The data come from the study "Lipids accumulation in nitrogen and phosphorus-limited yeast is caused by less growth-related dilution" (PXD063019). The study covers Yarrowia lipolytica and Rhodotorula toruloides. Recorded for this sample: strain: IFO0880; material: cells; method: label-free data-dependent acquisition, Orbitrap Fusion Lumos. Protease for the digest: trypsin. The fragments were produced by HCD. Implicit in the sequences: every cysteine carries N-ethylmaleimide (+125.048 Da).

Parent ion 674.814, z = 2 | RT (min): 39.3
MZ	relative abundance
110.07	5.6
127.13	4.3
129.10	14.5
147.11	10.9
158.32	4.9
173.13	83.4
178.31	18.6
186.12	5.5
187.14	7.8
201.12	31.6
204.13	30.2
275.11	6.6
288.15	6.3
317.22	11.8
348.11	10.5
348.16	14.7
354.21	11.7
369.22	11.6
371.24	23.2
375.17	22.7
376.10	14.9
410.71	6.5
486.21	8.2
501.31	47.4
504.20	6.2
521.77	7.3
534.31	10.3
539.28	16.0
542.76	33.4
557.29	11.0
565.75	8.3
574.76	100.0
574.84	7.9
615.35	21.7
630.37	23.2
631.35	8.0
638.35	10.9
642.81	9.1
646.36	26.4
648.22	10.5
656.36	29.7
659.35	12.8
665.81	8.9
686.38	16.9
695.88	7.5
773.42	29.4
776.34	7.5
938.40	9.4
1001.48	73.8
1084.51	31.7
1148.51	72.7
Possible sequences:
1. TVM(+15.99)CSANPSLGK: very strong
Calculated monoisotopic mass: 1347.6163 Da; Explained intensity: 66%; Observed mass: 1347.613 Da
Marked peaks: 129.10: y1-H2O | 147.11: y1 | 173.13: a2 | 186.12: y2-H2O | 201.12: b2 | 204.13: y2 | 317.22: y3 | 348.11: int M(+15.99)C-CO | 348.16: b3 | 376.10: int M(+15.99)C | 501.31: y5 | 542.76: y10-CH4SO 2+ | 565.75: y10-H2O 2+ | 574.76: y10 2+ | 615.35: y6 | 665.81: precursor-H2O 2+ | 686.38: y7 | 773.42: y8 | 1001.48: y9 | 1084.51: y10-CH4SO | 1148.51: y10